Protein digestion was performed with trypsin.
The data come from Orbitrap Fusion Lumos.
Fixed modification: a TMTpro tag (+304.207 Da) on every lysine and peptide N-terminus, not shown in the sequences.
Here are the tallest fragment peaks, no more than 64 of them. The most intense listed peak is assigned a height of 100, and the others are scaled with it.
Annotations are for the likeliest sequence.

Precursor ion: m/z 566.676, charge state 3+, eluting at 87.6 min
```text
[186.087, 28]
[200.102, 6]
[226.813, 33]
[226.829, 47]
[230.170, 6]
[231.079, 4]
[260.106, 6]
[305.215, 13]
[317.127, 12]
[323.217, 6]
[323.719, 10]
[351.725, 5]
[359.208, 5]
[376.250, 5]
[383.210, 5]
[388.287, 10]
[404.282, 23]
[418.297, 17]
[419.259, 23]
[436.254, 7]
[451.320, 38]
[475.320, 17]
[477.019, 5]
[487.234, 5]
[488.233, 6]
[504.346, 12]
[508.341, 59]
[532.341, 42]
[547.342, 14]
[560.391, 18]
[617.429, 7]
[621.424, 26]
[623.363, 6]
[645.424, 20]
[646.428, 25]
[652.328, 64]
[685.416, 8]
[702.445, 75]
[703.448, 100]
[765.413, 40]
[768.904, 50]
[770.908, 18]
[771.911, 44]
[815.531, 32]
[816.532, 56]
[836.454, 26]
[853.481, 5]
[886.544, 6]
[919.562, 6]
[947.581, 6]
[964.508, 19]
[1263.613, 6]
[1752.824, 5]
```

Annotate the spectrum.
451.320	y1
508.341	y2
621.424	y3
436.254	b1
652.328	b3
765.413	b4
836.454	b5
964.508	b6
305.215	tag ion

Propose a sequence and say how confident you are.
MTDIAQLLGK [almost certain, 99%]

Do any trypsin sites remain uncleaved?
Zero missed sites.

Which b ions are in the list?
b1, b3, b4, b5 and b6.